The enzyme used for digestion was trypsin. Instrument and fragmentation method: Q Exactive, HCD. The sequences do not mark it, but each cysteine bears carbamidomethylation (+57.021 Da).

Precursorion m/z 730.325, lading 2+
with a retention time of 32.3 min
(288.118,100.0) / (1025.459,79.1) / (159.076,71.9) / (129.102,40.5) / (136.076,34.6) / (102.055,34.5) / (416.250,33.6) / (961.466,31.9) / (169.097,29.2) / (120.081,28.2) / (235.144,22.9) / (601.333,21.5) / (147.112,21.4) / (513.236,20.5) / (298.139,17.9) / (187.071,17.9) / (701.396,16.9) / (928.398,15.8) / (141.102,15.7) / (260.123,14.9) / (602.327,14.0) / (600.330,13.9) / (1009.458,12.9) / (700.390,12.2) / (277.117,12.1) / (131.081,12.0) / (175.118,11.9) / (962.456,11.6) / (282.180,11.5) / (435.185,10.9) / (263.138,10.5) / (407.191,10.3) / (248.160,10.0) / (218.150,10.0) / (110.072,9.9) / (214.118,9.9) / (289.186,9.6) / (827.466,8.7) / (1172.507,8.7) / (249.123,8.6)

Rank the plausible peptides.
TGEFPAEM(+15.99)YEAAK [very strong, 99%]

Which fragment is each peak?
147.112 is y1 | 218.150 is y2 | 289.186 is y3 | 928.398 is y8 | 1025.459 is y9 | 513.236 is y9²⁺ | 159.076 is b2 | 288.118 is b3 | 435.185 is b4 | 129.102 is y1-H2O | 961.466 is y9-CH4SO | 131.081 is a2 | 260.123 is a3 | 407.191 is a4 | 141.102 is int PA-CO | 169.097 is int PA | 187.071 is int GE | 249.123 is int EF-CO | 277.117 is int EF | 298.139 is int PAE | 102.055 is imm E | 120.081 is imm F | 136.076 is imm Y